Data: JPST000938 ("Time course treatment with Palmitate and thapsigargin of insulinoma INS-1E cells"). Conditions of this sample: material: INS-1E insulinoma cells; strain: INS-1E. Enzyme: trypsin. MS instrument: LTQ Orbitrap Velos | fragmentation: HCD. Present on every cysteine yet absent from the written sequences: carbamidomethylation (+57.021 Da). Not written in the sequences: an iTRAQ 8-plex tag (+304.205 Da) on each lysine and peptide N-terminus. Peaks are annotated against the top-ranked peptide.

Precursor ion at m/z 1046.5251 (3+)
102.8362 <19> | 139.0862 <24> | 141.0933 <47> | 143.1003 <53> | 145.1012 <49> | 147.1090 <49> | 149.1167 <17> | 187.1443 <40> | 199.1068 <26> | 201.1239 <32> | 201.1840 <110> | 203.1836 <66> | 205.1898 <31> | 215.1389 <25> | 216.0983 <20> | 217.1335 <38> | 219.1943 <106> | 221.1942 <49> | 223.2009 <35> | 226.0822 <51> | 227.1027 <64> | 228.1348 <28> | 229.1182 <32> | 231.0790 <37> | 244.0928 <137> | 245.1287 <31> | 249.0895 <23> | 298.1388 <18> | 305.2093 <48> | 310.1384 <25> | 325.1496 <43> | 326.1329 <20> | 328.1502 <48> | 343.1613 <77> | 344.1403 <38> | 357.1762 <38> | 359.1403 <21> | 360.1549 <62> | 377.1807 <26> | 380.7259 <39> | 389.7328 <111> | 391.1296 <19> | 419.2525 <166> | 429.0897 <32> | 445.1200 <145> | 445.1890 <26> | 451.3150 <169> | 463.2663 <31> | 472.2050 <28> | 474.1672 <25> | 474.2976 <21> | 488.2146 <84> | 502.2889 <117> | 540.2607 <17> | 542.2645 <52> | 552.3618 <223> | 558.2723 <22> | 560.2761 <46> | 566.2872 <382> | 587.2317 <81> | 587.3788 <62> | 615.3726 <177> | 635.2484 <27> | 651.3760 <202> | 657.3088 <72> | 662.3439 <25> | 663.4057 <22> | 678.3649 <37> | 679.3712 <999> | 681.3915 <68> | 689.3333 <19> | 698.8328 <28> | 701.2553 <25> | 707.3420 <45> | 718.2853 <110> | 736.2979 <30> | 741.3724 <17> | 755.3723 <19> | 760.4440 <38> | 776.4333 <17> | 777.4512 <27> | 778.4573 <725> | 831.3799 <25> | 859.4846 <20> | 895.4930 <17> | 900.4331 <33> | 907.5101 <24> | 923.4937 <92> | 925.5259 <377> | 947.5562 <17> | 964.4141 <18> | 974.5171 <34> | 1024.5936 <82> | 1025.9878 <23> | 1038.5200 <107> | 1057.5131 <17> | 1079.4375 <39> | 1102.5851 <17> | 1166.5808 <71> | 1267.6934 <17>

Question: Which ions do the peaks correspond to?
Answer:
* 187.14 = int(TI-CO)
* 199.11 = int(PE-CO)
* 201.12 = int(ID-CO)
* 215.14 = int(TI)
* 216.10 = int(DQ-CO)
* 217.13 = int(PF-CO)
* 227.10 = int(PE)
* 228.13 = int(LN)
* 229.12 = int(ID)
* 231.08 = int(M[+15.9949]T-H2O)
* 244.09 = int(DQ)
* 245.13 = int(PF)
* 249.09 = int(M[+15.9949]T)
* 305.21 = tag ion
* 310.14 = int(PET-H2O)
* 328.15 = int(PET)
* 343.16 = int(DLN)
* 344.14 = int(IDD)
* 357.18 = int(LNE)
* 360.15 = int(PFD)
* 380.73 = y4-H2O++
* 389.73 = y4++
* 391.13 = int(DQM[+15.9949])
* 419.25 = b1
* 445.19 = int(TIDD)
* 451.32 = y1
* 463.27 = y5++
* 472.21 = int(DLNE)
* 488.21 = int(PFDQ)
* 502.29 = b2-CH4SO
* 552.36 = y2
* 566.29 = b2
* 615.37 = b3-CH4SO
* 635.25 = int(PFDQM[+15.9949])
* 651.38 = a3
* 662.34 = b3-NH3
* 679.37 = b3
* 736.30 = int(PFDQM[+15.9949]T)
* 760.44 = y4-H2O
* 776.43 = b4
* 778.46 = y4
* 859.48 = b5-CH4SO
* 895.49 = a5
* 907.51 = y5-H2O
* 923.49 = b5
* 925.53 = y5
* 974.52 = b6-CH4SO
* 1024.59 = y6
* 1038.52 = b6
* 1102.59 = b7-CH4SO
* 1166.58 = b7
* 1267.69 = y8

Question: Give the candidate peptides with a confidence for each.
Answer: {"NM[+15.9949]IPFDQM[+15.9949]TIDDLNEVFPETK": "99%"}

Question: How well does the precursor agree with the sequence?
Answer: We calculate m/z 1046.5259, so the error is -0.7 ppm.